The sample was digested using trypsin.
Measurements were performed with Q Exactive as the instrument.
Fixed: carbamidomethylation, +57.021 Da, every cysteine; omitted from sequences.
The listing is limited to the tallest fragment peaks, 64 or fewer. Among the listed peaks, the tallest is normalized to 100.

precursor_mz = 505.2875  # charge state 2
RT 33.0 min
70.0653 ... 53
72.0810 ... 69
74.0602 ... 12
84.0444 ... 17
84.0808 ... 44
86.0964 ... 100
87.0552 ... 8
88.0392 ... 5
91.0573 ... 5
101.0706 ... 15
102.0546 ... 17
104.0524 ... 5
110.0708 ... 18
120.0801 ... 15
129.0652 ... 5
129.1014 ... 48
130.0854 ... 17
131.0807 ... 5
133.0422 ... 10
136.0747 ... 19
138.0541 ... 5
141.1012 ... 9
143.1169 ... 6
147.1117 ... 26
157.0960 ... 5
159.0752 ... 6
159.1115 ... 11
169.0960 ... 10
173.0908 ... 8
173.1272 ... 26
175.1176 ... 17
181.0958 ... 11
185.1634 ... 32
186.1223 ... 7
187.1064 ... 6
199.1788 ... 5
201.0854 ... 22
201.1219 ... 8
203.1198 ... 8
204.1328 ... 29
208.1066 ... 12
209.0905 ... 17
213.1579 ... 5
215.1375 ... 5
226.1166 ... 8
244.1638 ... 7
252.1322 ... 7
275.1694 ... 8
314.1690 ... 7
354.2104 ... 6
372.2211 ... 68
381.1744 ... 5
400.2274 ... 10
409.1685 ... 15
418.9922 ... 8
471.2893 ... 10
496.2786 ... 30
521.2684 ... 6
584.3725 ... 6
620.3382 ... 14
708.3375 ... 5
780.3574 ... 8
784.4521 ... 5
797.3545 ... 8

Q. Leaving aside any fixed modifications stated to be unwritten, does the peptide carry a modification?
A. Nope.

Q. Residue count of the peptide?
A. A total of 10 residues.

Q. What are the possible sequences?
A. QPAELVPAGK (near certain)

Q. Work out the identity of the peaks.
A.
70.07	immonium P
72.08	immonium V
84.04	immonium E-H2O
84.08	immonium K-NH3
86.10	immonium L/I
101.07	a1
102.05	immonium E
129.07	internal-AG
129.10	y1-H2O
130.09	y1-NH3
141.10	internal-PA-CO
147.11	y1
169.10	internal-PA
173.09	internal-AE-CO
185.16	internal-LV-CO
186.12	y2-H2O
187.11	y2-NH3
201.09	internal-AE
204.13	y2
208.11	b2-H2O
209.09	b2-NH3
213.16	internal-LV
226.12	b2
275.17	y3
314.17	internal-AEL
354.21	y4-H2O
372.22	y4
409.17	b4-NH3
471.29	y5
496.28	precursor-H2O²⁺
521.27	b5-H2O
584.37	y6
620.34	b6-H2O
784.45	y8

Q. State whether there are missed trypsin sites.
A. Missed cleavages: none.